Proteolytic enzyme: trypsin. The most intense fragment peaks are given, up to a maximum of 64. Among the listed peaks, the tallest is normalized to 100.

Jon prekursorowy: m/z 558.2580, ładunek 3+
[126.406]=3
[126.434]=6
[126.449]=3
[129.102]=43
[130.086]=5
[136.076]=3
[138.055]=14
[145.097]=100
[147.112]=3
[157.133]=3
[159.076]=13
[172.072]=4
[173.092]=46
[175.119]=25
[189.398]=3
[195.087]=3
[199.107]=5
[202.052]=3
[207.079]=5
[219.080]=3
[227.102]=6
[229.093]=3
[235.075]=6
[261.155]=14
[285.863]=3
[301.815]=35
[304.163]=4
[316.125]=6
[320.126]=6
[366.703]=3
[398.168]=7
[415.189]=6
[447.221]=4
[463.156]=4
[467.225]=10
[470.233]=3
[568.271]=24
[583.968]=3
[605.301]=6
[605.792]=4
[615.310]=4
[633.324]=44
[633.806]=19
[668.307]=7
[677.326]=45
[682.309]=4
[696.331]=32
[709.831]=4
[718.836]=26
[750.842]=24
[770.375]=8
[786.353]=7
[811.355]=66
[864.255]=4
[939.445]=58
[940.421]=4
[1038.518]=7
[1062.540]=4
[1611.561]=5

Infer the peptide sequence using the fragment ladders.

Taking the precursor at m/z 558.2580 with its charge of 3+, we get a neutral mass of 1671.752 Da.

Reading from the C-terminal end, the y series starts at water plus a proton (19.018):
y1 175.119: +156.101 = R
y2 304.163: +129.044 = E
y3 467.225: +163.062 = Y
y4 568.271: +101.046 = T
y5 696.331: +128.060 = Q
y6 811.355: +115.024 = D
y7 939.445: +128.090 = K
y8 1038.518: +99.073 = V
Subtracting the last y ion from MH+: 634.24 = an unresolved gap

b series, read from the N-terminus, beginning at a proton (1.007):
b2 173.092: +172.085 = possibly A + T (order not shown)
b3 320.126: +147.034 = M(+15.99)

Between the cleavages of b 320.126 and y 1038.518, by the precursor mass: 315.12 = possibly E + W (order not shown)

The steps fix [172.085]M(ox)[315.12]VKDQTYER, where a mass stands for residues that they leave open.

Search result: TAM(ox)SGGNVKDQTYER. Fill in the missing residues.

Gap 172.085 -> TA (172.085)
Gap 315.12 -> SGGN (315.118)
Its calculated mass is 1671.752 Da, and the precursor gives 1671.752.

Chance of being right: 0.99
Assignments: 175.119: y1, 304.163: y2, 467.225: y3, 568.271: y4, 696.331: y5, 811.355: y6, 939.445: y7, 470.233: y7++, 1038.518: y8, 605.301: y10++, 633.806: y11++, 677.326: y12++, 750.842: y13++, 786.353: y14++, 173.092: b2, 320.126: b3, 668.307: y12-H2O++, 145.097: a2, 172.072: int(GN), 207.079: int(M(ox)S-CO), 219.080: int(AM(ox)), 229.093: int(GGN), 235.075: int(M(ox)S), 316.125: int(SGGN), 136.076: imm. Y